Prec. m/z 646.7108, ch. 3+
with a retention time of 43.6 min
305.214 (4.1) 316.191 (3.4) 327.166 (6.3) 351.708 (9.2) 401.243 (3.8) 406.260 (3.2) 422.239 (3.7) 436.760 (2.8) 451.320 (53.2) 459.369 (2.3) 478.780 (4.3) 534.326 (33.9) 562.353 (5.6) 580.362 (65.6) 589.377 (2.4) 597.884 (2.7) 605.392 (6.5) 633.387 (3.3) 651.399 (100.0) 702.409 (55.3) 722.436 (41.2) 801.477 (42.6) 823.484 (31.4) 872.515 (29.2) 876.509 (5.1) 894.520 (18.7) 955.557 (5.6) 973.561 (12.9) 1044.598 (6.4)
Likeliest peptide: (tmtpro)-TQPAVATAATAAEK(tmtpro)
Confidence: 0.99
Mods: a TMTpro tag on the N-terminus and a TMTpro tag on K14
Calculated monoisotopic mass: 1937.1079 Da
Mass error: +1.4 ppm
Bond coverage: 12 of 13
Source protein: Methyl-CpG-binding protein 2 (MECP2, P51608)
Species: Homo sapiens
Precursor neutral mass: 1937.111 Da
Peak identities:
305.214 (4.1)[tag ion] 316.191 (3.4)[?] 327.166 (6.3)[?] 351.708 (9.2)[?] 401.243 (3.8)[?] 406.260 (3.2)[b1] 422.239 (3.7)[?] 436.760 (2.8)[?] 451.320 (53.2)[y1] 459.369 (2.3)[?] 478.780 (4.3)[?] 534.326 (33.9)[b2] 562.353 (5.6)[y2-H2O] 580.362 (65.6)[y2] 589.377 (2.4)[?] 597.884 (2.7)[?] 605.392 (6.5)[?] 633.387 (3.3)[y3-H2O] 651.399 (100.0)[y3] 702.409 (55.3)[b4] 722.436 (41.2)[y4] 801.477 (42.6)[b5] 823.484 (31.4)[y5] 872.515 (29.2)[b6] 876.509 (5.1)[y6-H2O] 894.520 (18.7)[y6] 955.557 (5.6)[b7-H2O] 973.561 (12.9)[b7] 1044.598 (6.4)[b8]

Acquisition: The sample was obtained from Homo sapiens. Sample details: run type: fraction series; extract: whole proteome (no phospho-enrichment); tmt channels: vehicle (DMSO) or ALK inhibitor (AL1), monoculture or coculture with fibroblasts, 4 replicates each; fraction: 12. Cleavage enzyme: trypsin. Tandem mass spectra were obtained on Q Exactive.